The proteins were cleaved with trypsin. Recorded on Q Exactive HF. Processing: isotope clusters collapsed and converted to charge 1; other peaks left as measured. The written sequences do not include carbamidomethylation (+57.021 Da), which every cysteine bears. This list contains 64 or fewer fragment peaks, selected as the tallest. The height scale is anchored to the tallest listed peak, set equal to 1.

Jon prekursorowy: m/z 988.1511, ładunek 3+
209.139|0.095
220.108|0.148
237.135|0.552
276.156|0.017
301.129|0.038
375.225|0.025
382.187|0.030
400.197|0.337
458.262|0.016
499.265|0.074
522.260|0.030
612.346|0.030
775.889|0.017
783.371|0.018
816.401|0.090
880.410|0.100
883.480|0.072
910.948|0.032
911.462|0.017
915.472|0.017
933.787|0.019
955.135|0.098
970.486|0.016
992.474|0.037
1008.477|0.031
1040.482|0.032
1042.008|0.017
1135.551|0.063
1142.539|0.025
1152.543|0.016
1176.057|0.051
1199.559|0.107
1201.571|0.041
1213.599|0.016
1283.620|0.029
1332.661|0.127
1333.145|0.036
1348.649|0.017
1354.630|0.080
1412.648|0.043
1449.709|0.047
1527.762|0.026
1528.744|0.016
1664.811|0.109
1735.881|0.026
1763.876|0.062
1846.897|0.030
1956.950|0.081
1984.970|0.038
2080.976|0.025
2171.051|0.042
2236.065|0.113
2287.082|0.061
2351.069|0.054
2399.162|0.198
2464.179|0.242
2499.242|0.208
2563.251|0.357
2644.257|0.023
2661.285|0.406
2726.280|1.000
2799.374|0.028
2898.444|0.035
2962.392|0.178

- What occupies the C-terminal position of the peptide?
  Lysine, K.

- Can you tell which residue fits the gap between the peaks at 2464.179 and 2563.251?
  The observed gap, 99.072, agrees with the residue mass of valine (V), 99.068.

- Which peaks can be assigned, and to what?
  209.139 -> a2, 237.135 -> b2, 276.156 -> y2, 301.129 -> internal-HY, 375.225 -> y3, 382.187 -> b3-H2O, 400.197 -> b3, 458.262 -> y4-CH4SO, 499.265 -> b4, 522.260 -> y4, 612.346 -> b5, 775.889 -> b13++, 880.410 -> y7, 883.480 -> b7, 910.948 -> b17++, 915.472 -> y8-CH4SO, 992.474 -> b18++, 1040.482 -> y19++, 1042.008 -> b19++, 1142.539 -> y9, 1176.057 -> y21++, 1199.559 -> y10, 1354.630 -> y24-H2O++, 1412.648 -> y13, 1449.709 -> b12, 1664.811 -> b15, 1735.881 -> a16, 1763.876 -> b16, 2236.065 -> y20, 2287.082 -> y21-CH4SO, 2351.069 -> y21, 2464.179 -> y22, 2499.242 -> y23-CH4SO, 2563.251 -> y23, 2726.280 -> y24, 2799.374 -> y25-CH4SO

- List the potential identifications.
  VHYVLDRPPEGWTGGVGYVTQEM[Oxidation]VEK (prob. 0.99)

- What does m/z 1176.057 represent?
  You are looking at y21++ at m/z 1176.057, which corresponds to the last 21 residues (DRPPEGWTGGVGYVTQEMVEK), charge 2+.

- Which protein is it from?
  NADH-cytochrome b5 reductase (SMACR_08879, A0A8S9A0G8), residues 237 to 262.